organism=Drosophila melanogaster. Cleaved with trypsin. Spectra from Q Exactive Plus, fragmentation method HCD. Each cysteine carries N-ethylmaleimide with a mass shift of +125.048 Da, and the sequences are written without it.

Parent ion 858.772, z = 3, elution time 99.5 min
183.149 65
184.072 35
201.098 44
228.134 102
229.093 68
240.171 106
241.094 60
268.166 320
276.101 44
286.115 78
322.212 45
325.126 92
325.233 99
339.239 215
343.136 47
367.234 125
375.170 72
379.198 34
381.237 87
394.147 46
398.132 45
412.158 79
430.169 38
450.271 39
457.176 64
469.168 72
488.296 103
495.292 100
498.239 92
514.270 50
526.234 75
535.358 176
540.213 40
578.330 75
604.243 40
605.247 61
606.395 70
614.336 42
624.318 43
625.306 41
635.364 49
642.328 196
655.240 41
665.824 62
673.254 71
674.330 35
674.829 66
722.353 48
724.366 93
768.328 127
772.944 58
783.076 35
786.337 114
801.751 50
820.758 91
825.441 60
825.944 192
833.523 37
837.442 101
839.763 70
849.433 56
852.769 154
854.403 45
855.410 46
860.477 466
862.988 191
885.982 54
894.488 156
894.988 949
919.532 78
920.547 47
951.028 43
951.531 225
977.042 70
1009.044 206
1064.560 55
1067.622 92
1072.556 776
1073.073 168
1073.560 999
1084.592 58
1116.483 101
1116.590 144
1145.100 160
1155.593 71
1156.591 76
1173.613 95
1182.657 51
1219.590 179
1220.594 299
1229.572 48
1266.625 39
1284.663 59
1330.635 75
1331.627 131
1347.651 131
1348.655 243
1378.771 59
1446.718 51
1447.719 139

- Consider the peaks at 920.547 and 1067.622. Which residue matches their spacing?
  Taking the difference yields 147.075, in agreement with phenylalanine (F), residue mass 147.068.

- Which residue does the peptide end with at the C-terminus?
  That is lysine (K).

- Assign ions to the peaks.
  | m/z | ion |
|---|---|
| 535.358 | y4 |
| 606.395 | y5 |
| 833.523 | y7 |
| 920.547 | y8 |
| 1067.622 | y9 |
| 1182.657 | y10 |
| 1378.771 | y12 |
| 772.944 | y13²⁺ |
| 894.988 | y15²⁺ |
| 951.531 | y16²⁺ |
| 1009.044 | y17²⁺ |
| 1073.073 | y18²⁺ |
| 1116.590 | y19²⁺ |
| 1145.100 | y20²⁺ |
| 1173.613 | y21²⁺ |
| 801.751 | y22³⁺ |
| 820.758 | y23³⁺ |
| 839.763 | y24³⁺ |
| 229.093 | b4 |
| 286.115 | b5 |
| 343.136 | b6 |
| 430.169 | b7 |
| 673.254 | b9 |
| 786.337 | b10 |
| 862.988 | y15-CH4SO²⁺ |
| 885.982 | y15-H2O²⁺ |
| 919.532 | y16-CH4SO²⁺ |
| 977.042 | y17-CH4SO²⁺ |
| 1064.560 | y18-NH3²⁺ |
| 1084.592 | y19-CH4SO²⁺ |
| 325.126 | b6-H2O |
| 412.158 | b7-H2O |
| 540.213 | b8-H2O |
| 655.240 | b9-H2O |
| 768.328 | b10-H2O |
| 201.098 | a4 |
| 837.442 | precursor-CH4SO³⁺ |
| 852.769 | precursor-H2O³⁺ |
| 381.237 | internal PFK(+8) |
| 722.353 | internal PM(ox)R(+10)PVD |

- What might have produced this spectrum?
  GGGGGGSQDLPM(ox)R(+10)PVDFSNLAPFK(+8)K(+8) (99%)